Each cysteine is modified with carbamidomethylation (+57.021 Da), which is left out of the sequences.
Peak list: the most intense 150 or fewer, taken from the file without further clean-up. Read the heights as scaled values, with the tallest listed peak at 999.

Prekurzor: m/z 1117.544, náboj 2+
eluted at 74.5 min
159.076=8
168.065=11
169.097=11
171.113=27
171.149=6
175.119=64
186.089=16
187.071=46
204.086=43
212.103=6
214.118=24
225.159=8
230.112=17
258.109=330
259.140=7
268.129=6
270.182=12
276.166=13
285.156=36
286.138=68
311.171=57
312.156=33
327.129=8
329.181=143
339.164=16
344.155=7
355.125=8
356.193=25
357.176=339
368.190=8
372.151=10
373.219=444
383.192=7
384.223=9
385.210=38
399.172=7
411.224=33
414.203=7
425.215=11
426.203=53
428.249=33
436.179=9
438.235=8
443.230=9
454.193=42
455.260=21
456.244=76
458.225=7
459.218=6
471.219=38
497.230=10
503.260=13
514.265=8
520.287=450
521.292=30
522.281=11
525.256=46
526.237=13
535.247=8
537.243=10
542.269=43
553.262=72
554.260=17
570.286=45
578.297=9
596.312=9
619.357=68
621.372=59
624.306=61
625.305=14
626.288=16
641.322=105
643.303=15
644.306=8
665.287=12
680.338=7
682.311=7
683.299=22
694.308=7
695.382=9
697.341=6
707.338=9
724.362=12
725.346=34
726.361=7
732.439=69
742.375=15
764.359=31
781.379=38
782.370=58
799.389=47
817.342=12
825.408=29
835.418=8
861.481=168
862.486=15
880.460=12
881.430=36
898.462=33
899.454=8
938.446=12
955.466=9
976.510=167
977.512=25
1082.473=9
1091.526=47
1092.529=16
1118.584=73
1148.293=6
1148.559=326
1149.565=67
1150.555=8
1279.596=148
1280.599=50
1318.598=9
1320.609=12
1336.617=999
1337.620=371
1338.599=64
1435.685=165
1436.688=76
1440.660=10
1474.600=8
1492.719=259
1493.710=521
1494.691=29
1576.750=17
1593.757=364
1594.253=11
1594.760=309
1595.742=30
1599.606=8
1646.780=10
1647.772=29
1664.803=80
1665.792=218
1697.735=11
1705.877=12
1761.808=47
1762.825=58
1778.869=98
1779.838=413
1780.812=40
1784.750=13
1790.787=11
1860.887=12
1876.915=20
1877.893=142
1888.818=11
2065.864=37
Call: ADAVVNATGVGMGDDELVFPTR (0.99)
Modifications: none | Formula: C95H152N26O34S | Matched intensity: 72% | Bonds covered: 20 of 21 | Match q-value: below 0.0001 | Observed mass: 2233.073 Da | Order not shown by the fragments: A1-D2
Peak assignments: [(159.08, "a2+"), (171.11, "internal AV"), (175.12, "y1+"), (186.09, "internal NA"), (187.07, "b2+"), (214.12, "internal VN"), (230.11, "a3+"), (258.11, "b3+"), (259.14, "y2-NH3+"), (270.18, "internal AVV"), (276.17, "y2+"), (285.16, "internal VNA"), (286.14, "internal DAV"), (329.18, "a4+"), (339.16, "b4-H2O+"), (344.16, "internal NATG"), (356.19, "y3-NH3+"), (357.18, "b4+"), (373.22, "y3+"), (384.22, "internal AVVN"), (385.21, "internal DAVV"), (428.25, "a5+"), (438.24, "b5-H2O+"), (456.24, "b5+"), (503.26, "y4-NH3+"), (520.29, "y4+"), (521.29, "y4+ isotope"), (553.26, "b6-NH3+"), (554.26, "b6-NH3+ isotope"), (570.29, "b6+"), (619.36, "y5+"), (641.32, "b7+"), (724.36, "b8-H2O+"), (725.35, "b8-NH3+"), (732.44, "y6+"), (742.38, "b8+"), (781.38, "b9-H2O+"), (782.37, "b9-NH3+"), (799.39, "b9+"), (861.48, "y7+"), (862.49, "y7+ isotope"), (881.43, "b10-NH3+"), (898.46, "b10+"), (976.51, "y8+"), (977.51, "y8+ isotope"), (1091.53, "y9+"), (1092.53, "y9+ isotope"), (1148.56, "y10+"), (1149.57, "y10+ isotope"), (1279.60, "y11+"), (1280.60, "y11+ isotope"), (1318.60, "y12-H2O+"), (1336.62, "y12+"), (1337.62, "y12+ isotope"), (1435.69, "y13+"), (1436.69, "y13+ isotope"), (1492.72, "y14+"), (1593.76, "y15+"), (1594.76, "y15+ isotope"), (1646.78, "y16-H2O+"), (1647.77, "y16-NH3+"), (1664.80, "y16+"), (1761.81, "y17-NH3+"), (1762.83, "y17-NH3+ isotope"), (1860.89, "y18-NH3+"), (1877.89, "y18+")]

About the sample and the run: Organism: Sordaria macrospora. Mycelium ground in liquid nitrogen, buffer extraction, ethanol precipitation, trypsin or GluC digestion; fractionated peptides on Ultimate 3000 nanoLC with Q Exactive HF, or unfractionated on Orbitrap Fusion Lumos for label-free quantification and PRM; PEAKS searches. Recorded for this sample: strain: R19027 (wild type); genotype: wild type; genome: PRJNA391581; material: mycelium; time: 7 days; medium: BMM liquid medium; method: trypsin digestion, pH 8. The digestion used trypsin.